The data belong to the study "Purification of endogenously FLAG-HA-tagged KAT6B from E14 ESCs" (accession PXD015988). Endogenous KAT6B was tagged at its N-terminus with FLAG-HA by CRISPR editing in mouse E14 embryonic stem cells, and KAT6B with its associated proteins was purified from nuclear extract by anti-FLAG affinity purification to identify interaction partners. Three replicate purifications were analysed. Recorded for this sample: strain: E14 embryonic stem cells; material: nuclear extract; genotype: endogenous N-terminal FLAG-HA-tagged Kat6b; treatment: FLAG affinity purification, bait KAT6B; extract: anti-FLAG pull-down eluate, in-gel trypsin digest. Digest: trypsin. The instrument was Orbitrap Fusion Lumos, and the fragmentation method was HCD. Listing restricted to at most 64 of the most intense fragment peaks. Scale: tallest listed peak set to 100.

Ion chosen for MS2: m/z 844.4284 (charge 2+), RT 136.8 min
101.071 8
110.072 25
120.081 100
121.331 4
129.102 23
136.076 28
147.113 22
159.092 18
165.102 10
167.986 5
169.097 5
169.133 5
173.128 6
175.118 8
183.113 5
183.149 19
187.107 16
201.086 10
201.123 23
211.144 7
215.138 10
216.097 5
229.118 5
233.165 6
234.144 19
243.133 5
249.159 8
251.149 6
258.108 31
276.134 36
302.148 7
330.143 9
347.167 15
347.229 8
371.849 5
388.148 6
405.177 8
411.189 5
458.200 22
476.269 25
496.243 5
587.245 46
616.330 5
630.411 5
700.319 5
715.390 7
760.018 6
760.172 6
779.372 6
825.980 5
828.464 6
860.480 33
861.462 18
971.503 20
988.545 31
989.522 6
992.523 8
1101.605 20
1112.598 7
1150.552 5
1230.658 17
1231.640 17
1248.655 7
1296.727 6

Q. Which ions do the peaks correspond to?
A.
- y1 +K, 147.113
- y2 +S, 234.144
- y3 +L, 347.229
- y4 +E, 476.269
- y8, 860.480
- y9 +Q, 988.545
- y10 +L, 1101.605
- y11 +E, 1230.658
- b3 +[Gln->pyro-Glu]-QAF, 330.143
- b4 +Q, 458.200
- b5 +E, 587.245
- b6 +L, 700.319
- y1-H2O, 129.102
- y9-NH3, 971.503
- a3, 302.148
- int LS-CO, 173.128
- int LS-H2O, 183.113
- int LS, 201.123
- int EL-CO, 215.138
- int DL, 229.118
- int EL, 243.133
- int QE, 258.108
- int FQ, 276.134
- int AFQ, 347.167
- int FQE, 405.177
- Imm-Q, 101.071
- Imm-F, 120.081

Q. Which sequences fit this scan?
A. [Gln->pyro-Glu]-QAFQELQGDLVELSK
Confidence: high, 99%

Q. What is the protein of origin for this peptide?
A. Pumilio homolog 3 (Pum3, Q8BKS9), residues 196 to 210.